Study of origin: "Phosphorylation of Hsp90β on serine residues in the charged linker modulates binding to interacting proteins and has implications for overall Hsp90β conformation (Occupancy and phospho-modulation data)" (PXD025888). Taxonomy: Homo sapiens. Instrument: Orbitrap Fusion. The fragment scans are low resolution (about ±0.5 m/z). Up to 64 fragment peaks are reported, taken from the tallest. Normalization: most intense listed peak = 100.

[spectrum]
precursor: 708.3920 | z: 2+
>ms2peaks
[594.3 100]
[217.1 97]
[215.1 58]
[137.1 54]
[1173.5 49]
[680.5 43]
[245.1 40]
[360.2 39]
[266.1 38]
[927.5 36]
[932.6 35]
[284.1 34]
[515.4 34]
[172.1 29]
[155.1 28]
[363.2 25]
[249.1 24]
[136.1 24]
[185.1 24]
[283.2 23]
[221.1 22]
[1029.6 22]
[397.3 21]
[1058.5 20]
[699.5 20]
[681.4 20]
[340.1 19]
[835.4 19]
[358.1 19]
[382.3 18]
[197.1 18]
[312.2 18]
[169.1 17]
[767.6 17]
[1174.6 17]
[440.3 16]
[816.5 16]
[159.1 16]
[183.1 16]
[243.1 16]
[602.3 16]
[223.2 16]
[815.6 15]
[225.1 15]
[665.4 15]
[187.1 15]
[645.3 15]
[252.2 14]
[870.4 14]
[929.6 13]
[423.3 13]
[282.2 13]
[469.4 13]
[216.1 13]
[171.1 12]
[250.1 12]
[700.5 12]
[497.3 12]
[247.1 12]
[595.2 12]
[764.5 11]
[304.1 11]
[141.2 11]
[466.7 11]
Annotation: 137.1 (y1-H2O), 155.1 (y1), 159.1 (Imm-W), 215.1 (a2), 225.1 (b2-H2O), 243.1 (b2), 266.1 (y2-H2O), 284.1 (y2), 340.1 (b3-H2O), 358.1 (b3), 397.3 (y3), 680.5 (y5), 681.4 (y5 iso1), 699.5 (p-H2O++), 816.5 (y6), 929.6 (y7), 1058.5 (y8), 1173.5 (y9), 1174.6 (y9 iso1)
Interpretation: ELDELK(+8)PWIEK(+8) (0.99)
Modified residues: a heavy SILAC label on K6 and a heavy SILAC label on K11 | Elemental formula: C53[13C]12H102N10[15N]4O20 | Calculated mass: 1414.7679 Da | Intensity explained: 34% | Bond coverage: 8 of 10 | Protein match: U4/U6 small nuclear ribonucleoprotein Prp3 (PRPF3, O43395) | Protein positions: 7-17 | Precursor neutral mass: 1414.769 Da | Order not fixed by the main ion series: E1-L2, P7-W8